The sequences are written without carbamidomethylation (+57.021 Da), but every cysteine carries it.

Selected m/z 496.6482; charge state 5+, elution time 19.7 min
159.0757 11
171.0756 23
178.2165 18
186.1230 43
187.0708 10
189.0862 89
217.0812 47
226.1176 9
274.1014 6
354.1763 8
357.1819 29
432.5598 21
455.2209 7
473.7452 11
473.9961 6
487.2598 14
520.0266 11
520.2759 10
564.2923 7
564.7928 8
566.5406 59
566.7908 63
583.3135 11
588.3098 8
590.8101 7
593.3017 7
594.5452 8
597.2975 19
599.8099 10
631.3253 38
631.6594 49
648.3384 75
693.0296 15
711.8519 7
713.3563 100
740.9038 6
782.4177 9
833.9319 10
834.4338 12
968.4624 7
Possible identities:
1. SEGEGKPQGEGKPASQAKPESQPR (90%)
Molecular formula: C102H167N33O39
Monoisotopic mass: 2478.2099 Da
Precursor error: -2.1 ppm
Share of listed intensity explained: 71%
Cleavages seen: 11 of 23
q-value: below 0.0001
Source protein: Transcription elongation factor A protein-like 3 (TCEAL3, Q969E4)
Location: 72-95
Taxon: Homo sapiens
Neutral mass: 2478.205 Da
Order not shown by the fragments: S1-E2, G5-K6, P7-Q8, G9-E10, G11-K12, S15-K18, P19-E20, S21-R24
Fragment matches:
159.0757 11 internal-AS
171.0756 23 none
178.2165 18 none
186.1230 43 internal-GK
187.0708 10 internal-EG
189.0862 89 a2
217.0812 47 b2
226.1176 9 internal-PQ
274.1014 6 b3
354.1763 8 none
357.1819 29 y6(2+)
432.5598 21 y12(3+)
455.2209 7 internal-PASQA
473.7452 11 none
473.9961 6 none
487.2598 14 y4
520.0266 11 none
520.2759 10 none
564.2923 7 y10(2+)
564.7928 8 y10(2+) isotope
566.5406 59 none
566.7908 63 none
583.3135 11 none
588.3098 8 none
590.8101 7 y11-H2O(2+)
593.3017 7 none
594.5452 8 none
597.2975 19 internal-PQGEGK
599.8099 10 y11(2+)
631.3253 38 y18(3+)
631.6594 49 y18(3+) isotope
648.3384 75 y12(2+)
693.0296 15 y20(3+)
711.8519 7 none
713.3563 100 y6
740.9038 6 y14(2+)
782.4177 9 none
833.9319 10 y16(2+)
834.4338 12 y16(2+) isotope
968.4624 7 none

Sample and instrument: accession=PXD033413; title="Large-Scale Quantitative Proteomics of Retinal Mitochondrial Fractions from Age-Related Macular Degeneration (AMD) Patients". Taxon: Homo sapiens. The sample: material: retinal pigment epithelium, organelle-enriched fraction; clinical group: early AMD (Minnesota Grading System stage 2). Digestion protease: trypsin. The measurements were made on Orbitrap Fusion Lumos.